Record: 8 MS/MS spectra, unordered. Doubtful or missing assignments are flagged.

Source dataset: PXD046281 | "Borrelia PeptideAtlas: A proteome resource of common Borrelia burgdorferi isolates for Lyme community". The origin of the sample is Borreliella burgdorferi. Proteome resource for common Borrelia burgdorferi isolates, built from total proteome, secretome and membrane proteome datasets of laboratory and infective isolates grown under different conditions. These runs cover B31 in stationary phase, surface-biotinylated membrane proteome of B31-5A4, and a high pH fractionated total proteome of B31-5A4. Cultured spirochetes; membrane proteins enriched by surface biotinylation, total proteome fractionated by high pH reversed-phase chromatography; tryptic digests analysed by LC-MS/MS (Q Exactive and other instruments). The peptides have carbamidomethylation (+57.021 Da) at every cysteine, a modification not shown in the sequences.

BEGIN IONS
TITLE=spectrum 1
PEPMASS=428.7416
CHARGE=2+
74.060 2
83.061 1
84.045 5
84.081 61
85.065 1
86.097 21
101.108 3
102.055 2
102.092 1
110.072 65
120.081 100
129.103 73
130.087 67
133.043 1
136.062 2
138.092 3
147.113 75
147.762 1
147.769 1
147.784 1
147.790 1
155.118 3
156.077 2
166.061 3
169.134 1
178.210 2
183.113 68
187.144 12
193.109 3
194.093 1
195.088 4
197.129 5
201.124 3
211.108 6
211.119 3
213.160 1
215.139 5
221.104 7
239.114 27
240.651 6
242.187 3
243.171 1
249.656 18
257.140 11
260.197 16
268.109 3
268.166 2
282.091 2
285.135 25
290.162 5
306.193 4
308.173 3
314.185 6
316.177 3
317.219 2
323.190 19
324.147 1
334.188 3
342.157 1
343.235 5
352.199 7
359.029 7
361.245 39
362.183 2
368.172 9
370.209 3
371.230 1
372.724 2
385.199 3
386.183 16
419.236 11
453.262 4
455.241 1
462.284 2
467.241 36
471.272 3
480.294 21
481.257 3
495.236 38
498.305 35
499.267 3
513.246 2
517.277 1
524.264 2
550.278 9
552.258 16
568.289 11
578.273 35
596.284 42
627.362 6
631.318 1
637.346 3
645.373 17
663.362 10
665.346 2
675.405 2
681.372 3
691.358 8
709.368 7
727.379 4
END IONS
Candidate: [Glu->pyro-Glu]-EVFHTLK with an M+1 precursor (prob. 0.99)
Peak annotations: {"147.113": "y1", "260.197": "y2", "361.245": "y3", "498.305": "y4", "249.656": "y4++", "645.373": "y5", "323.190": "y5++", "372.724": "y6++", "211.108": "b2", "495.236": "b4", "596.284": "b5", "709.368": "b6", "129.103": "y1-H2O", "130.087": "y1-NH3", "242.187": "y2-H2O", "243.171": "y2-NH3", "343.235": "y3-H2O", "480.294": "y4-H2O", "240.651": "y4-H2O++", "627.362": "y5-H2O", "314.185": "y5-H2O++", "239.114": "b4-H2O++", "578.273": "b5-H2O", "691.358": "b6-H2O", "84.045": "a1", "183.113": "a2", "467.241": "a4", "568.289": "a5", "681.372": "a6", "419.236": "prec-H2O++", "187.144": "int TL-CO", "197.129": "int TL-H2O", "215.139": "int TL", "257.140": "int FH-CO", "285.135": "int FH", "334.188": "int HTL-H2O", "352.199": "int HTL", "368.172": "int FHT-H2O", "386.183": "int FHT", "499.267": "int FHTL", "74.060": "T immonium", "84.081": "K-NH3 immonium", "86.097": "L/I immonium", "101.108": "K immonium", "102.055": "E immonium", "110.072": "H immonium", "120.081": "F immonium"}

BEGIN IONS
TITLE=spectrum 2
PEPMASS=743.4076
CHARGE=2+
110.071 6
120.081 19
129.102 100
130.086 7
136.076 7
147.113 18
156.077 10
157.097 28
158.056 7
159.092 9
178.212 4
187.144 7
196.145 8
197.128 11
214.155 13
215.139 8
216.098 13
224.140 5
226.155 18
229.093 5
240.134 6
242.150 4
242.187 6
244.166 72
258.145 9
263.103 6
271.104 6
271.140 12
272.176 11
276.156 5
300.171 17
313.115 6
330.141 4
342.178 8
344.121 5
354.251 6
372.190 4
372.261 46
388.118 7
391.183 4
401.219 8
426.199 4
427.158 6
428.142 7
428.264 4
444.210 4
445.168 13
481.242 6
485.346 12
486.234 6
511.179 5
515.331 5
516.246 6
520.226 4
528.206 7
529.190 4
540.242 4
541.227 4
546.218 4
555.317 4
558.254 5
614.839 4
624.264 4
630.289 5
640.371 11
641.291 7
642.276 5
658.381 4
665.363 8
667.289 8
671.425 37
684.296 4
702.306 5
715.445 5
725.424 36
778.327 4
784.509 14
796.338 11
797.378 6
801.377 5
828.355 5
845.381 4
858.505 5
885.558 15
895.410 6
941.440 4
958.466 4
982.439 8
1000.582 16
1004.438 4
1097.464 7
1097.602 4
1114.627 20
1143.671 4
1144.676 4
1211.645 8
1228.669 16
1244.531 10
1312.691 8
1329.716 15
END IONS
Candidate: [Acetyl]-ITNNDTIWIKPK with an M+1 precursor (prob. 0.99)
Peak annotations: {"147.113": "y1", "244.166": "y2", "372.261": "y3", "485.346": "y4", "671.425": "y5", "784.509": "y6", "885.558": "y7", "1000.582": "y8", "1114.627": "y9", "1228.669": "y10", "614.839": "y10++", "1329.716": "y11", "665.363": "y11++", "129.102": "y1-H2O", "130.086": "y1-NH3", "226.155": "y2-H2O", "354.251": "y3-H2O", "1097.602": "y9-NH3", "1211.645": "y10-NH3", "1312.691": "y11-NH3", "330.141": "int TNN", "344.121": "int NND", "401.219": "int TIW", "428.264": "int WIK", "444.210": "int NDTI", "445.168": "int TNND", "516.246": "int DTIW", "159.092": "W immonium"}

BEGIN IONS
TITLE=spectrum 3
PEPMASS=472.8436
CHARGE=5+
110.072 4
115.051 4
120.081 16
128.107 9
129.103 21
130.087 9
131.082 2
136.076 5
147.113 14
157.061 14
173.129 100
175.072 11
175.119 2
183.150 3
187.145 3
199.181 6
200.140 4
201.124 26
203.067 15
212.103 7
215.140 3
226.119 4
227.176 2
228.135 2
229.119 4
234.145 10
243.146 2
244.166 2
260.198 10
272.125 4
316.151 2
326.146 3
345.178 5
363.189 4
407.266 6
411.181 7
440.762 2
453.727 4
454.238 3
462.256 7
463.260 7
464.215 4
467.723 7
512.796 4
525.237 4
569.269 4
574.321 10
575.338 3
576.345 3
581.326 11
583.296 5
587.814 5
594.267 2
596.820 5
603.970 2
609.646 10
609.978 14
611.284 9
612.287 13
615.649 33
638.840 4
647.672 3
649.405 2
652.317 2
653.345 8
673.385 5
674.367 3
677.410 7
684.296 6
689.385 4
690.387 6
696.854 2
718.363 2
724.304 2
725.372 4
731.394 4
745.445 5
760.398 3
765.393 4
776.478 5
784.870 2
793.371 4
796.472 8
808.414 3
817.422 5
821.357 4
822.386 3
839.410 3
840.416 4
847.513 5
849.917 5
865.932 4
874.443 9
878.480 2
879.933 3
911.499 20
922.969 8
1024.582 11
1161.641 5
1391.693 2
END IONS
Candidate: SISDLPNNKDN[Deamidated]HIDFNKFLK (prob. 0.98)
Peak annotations: {"147.113": "y1", "260.198": "y2", "407.266": "y3", "649.405": "y5", "796.472": "y6", "911.499": "y7", "1024.582": "y8", "512.796": "y8++", "1161.641": "y9", "581.326": "y9++", "638.840": "y10++", "1391.693": "y11", "760.398": "y12++", "817.422": "y13++", "874.443": "y14++", "583.296": "y14+++", "922.969": "y15++", "615.649": "y15+++", "653.345": "y16+++", "201.124": "b2", "129.103": "y1-H2O", "130.087": "y1-NH3", "808.414": "y13-H2O++", "865.932": "y14-NH3++", "173.129": "a2", "175.072": "int SD-CO", "203.067": "int SD", "212.103": "int PN", "229.119": "int DL", "243.146": "int NK", "316.151": "int ISD", "326.146": "int PNN", "454.238": "int PNNK", "569.269": "int PNNKD", "684.296": "int PNNKDN[Deamidated]", "110.072": "H immonium", "120.081": "F immonium"}

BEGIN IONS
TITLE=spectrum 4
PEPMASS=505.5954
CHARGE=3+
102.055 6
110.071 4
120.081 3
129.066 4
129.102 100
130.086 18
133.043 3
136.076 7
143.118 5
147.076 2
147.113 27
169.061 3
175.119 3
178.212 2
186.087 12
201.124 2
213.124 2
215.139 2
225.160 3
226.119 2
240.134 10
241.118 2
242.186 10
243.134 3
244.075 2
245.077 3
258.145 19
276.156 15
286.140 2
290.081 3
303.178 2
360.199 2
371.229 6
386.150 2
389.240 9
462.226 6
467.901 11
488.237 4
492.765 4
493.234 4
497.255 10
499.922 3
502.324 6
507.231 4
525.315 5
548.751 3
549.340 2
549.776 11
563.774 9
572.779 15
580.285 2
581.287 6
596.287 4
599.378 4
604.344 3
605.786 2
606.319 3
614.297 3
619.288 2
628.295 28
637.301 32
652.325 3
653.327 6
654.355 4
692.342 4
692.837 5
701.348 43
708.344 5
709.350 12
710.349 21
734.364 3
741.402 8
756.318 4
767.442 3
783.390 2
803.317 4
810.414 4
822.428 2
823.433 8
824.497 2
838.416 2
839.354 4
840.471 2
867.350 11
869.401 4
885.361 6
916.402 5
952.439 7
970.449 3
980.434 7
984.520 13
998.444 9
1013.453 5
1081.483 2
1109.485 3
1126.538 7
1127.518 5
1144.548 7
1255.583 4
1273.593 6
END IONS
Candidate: unassigned

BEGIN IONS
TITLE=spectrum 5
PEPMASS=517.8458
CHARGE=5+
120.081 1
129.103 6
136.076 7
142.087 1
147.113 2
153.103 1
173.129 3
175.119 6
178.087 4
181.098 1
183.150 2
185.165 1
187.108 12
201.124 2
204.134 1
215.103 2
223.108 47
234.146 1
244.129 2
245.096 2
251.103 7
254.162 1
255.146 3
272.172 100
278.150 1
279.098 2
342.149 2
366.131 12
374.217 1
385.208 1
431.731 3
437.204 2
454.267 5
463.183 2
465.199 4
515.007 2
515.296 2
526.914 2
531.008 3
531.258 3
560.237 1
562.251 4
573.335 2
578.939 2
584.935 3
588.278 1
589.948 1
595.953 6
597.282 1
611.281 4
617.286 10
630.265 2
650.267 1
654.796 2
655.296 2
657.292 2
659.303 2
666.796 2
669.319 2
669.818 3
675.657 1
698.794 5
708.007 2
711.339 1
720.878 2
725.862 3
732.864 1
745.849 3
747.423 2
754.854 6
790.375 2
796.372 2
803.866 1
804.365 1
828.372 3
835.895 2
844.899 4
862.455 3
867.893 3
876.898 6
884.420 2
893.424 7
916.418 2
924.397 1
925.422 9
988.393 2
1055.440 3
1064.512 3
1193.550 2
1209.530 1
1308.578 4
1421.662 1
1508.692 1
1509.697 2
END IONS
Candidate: no confident match

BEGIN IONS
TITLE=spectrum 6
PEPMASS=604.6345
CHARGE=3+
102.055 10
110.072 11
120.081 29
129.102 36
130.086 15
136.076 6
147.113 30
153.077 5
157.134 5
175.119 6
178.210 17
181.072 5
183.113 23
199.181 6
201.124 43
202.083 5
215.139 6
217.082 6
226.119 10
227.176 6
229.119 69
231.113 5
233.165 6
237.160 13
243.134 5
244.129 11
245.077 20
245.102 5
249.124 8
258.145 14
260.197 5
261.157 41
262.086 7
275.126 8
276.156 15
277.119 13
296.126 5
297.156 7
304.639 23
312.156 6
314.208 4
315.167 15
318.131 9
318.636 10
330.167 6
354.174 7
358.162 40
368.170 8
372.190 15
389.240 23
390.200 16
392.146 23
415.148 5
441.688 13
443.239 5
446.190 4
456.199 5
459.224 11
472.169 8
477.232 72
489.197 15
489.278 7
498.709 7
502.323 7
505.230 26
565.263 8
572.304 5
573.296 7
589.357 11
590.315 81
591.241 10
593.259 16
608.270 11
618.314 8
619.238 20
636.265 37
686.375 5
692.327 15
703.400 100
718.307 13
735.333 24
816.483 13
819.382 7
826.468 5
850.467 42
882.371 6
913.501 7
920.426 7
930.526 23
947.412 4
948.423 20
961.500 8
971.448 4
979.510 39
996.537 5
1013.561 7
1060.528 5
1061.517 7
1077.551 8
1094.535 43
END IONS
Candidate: [Acetyl]-HHN[Deamidated]GFVM[Oxidation]NLNSILEK (prob. 0.90)
Peak annotations: {"147.113": "y1", "276.156": "y2", "389.240": "y3", "502.323": "y4", "589.357": "y5", "703.400": "y6", "816.483": "y7", "930.526": "y8", "1077.551": "y9", "489.197": "b4", "245.102": "b4++", "636.265": "b5", "318.636": "b5++", "735.333": "b6", "368.170": "b6++", "882.371": "b7", "441.688": "b7++", "498.709": "b8++", "129.102": "y1-H2O", "130.086": "y1-NH3", "258.145": "y2-H2O", "686.375": "y6-NH3", "913.501": "y8-NH3", "1013.561": "y9-CH4SO", "1060.528": "y9-NH3", "415.148": "b3-NH3", "472.169": "b4-NH3", "619.238": "b5-NH3", "718.307": "b6-NH3", "608.270": "a5", "297.156": "int LNS-H2O", "314.208": "int SIL", "315.167": "int LNS", "102.055": "E immonium", "110.072": "H immonium", "120.081": "F immonium"}

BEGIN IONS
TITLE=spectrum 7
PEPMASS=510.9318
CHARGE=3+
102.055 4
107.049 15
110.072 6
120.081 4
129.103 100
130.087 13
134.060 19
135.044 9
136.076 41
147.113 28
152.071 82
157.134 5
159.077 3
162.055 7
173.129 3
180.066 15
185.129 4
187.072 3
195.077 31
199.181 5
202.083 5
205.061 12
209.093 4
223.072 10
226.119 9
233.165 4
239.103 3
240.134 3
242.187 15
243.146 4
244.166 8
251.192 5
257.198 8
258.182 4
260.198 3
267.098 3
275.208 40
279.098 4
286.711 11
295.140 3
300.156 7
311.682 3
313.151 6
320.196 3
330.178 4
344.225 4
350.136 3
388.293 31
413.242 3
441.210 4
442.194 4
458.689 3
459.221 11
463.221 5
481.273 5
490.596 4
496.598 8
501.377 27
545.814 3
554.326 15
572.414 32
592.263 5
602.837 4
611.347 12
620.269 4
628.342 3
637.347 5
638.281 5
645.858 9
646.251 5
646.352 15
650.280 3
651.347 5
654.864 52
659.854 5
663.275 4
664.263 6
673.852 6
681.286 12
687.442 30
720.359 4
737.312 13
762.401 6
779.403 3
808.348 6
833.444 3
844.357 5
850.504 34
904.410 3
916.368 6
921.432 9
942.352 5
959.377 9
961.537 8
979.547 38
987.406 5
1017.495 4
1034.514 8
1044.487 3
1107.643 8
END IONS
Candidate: [Acetyl]-LSN[Deamidated]EEVEN[Deamidated]ALIKK (prob. 0.90)
Peak annotations: {"147.113": "y1", "275.208": "y2", "388.293": "y3", "501.377": "y4", "251.192": "y4++", "572.414": "y5", "286.711": "y5++", "687.442": "y6", "344.225": "y6++", "844.357": "b7", "129.103": "y1-H2O", "130.087": "y1-NH3", "257.198": "y2-H2O", "258.182": "y2-NH3", "942.352": "b8-NH3", "300.156": "int N[Deamidated]AL", "413.242": "int N[Deamidated]ALI", "102.055": "E immonium"}

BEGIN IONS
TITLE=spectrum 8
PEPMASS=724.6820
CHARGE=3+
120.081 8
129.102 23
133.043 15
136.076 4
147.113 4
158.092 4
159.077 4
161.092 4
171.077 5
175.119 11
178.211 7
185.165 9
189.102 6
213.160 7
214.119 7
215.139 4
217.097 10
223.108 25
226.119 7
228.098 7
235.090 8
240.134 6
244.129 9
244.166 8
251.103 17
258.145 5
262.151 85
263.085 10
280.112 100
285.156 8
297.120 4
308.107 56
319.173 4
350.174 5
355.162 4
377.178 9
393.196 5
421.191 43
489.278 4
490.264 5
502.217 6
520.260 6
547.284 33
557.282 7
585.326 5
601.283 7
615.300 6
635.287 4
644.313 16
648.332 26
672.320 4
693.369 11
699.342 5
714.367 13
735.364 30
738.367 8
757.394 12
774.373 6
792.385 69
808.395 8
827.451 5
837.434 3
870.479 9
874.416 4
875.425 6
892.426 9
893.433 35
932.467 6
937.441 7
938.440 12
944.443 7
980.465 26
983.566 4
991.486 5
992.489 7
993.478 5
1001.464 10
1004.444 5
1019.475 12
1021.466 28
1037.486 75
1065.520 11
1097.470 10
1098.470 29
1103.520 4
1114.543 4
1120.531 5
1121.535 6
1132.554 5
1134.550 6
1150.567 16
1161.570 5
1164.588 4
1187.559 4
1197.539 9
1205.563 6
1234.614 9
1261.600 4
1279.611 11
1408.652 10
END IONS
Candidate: CFLVDKEEIGSTGSTGLDSR with an M+1 precursor (prob. 0.99)
Peak annotations: {"175.119": "y1", "262.151": "y2", "377.178": "y3", "490.264": "y4", "547.284": "y5", "648.332": "y6", "735.364": "y7", "792.385": "y8", "893.433": "y9", "980.465": "y10", "1037.486": "y11", "1150.567": "y12", "1279.611": "y13", "1408.652": "y14", "932.467": "y18++", "308.107": "b2", "421.191": "b3", "520.260": "b4", "635.287": "b5", "892.426": "b7", "1021.466": "b8", "1134.550": "b9", "158.092": "y1-NH3", "774.373": "y8-H2O", "1019.475": "y11-H2O", "1132.554": "y12-H2O", "874.416": "b7-H2O", "1004.444": "b8-NH3", "133.043": "a1", "280.112": "a2", "393.196": "a3", "993.478": "a8", "159.077": "int TG", "185.165": "int LV-CO", "213.160": "int LV", "240.134": "int KE-H2O", "244.129": "int DK", "258.145": "int KE", "502.217": "int DKEE", "120.081": "F immonium", "875.425": "b7-H2O isotope"}